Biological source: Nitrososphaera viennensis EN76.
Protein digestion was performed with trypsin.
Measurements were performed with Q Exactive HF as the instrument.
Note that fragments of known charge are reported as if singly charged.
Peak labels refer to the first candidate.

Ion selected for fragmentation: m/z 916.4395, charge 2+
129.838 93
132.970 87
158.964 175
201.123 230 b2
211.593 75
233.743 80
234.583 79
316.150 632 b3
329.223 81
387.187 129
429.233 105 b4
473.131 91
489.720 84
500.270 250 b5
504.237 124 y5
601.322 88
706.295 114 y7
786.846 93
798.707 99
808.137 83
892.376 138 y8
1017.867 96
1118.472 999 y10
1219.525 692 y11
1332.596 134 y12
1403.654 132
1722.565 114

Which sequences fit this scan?
SLDIAITPEWSDDGNAK (prob. 99%)

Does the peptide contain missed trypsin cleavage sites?
No site was missed.

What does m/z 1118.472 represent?
What appears at m/z 1118.472 is y10, namely the last 10 residues (PEWSDDGNAK), charge 1+.

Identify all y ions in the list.
y5, y7, y8, y10, y11 and y12.

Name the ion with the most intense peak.
It is y10 at m/z 1118.472: the last 10 residues (PEWSDDGNAK), charge 1+.